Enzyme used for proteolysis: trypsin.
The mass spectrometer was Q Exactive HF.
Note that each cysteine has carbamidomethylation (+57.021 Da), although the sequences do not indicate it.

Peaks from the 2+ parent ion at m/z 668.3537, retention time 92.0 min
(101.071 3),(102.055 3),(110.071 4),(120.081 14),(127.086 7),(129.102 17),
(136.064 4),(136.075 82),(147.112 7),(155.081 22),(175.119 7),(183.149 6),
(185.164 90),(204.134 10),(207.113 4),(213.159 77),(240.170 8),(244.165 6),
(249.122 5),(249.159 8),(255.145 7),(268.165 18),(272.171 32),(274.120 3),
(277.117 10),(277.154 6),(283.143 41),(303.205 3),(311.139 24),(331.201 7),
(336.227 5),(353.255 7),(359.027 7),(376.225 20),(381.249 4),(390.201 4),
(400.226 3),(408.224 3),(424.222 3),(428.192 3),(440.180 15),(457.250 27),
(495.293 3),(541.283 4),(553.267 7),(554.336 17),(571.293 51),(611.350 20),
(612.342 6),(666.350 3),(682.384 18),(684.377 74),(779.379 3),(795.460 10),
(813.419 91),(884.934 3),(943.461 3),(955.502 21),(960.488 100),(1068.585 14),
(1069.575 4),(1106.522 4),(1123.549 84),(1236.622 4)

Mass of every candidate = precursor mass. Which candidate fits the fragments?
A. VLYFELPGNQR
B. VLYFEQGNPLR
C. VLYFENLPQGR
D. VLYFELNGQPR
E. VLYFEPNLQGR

D.

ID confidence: 0.99
Annotated peaks: 101.071 = immonium Q | 102.055 = immonium E | 120.081 = immonium F | 136.075 = immonium Y | 175.119 = y(1)+ | 185.164 = a(2)+ | 213.159 = b(2)+ | 249.122 = int FE-CO | 249.159 = int LY-CO | 255.145 = y(2)-NH3+ | 272.171 = y(2)+ | 277.117 = int FE | 277.154 = int LY | 283.143 = int YF-CO | 311.139 = int YF | 376.225 = b(3)+ | 390.201 = int FEL | 400.226 = y(3)+ | 424.222 = int LYF | 440.180 = int YFE | 457.250 = y(4)+ | 553.267 = int LYFE | 571.293 = y(5)+ | 684.377 = y(6)+ | 813.419 = y(7)+ | 943.461 = y(8)-NH3+ | 960.488 = y(8)+ | 1106.522 = y(9)-NH3+ | 1123.549 = y(9)+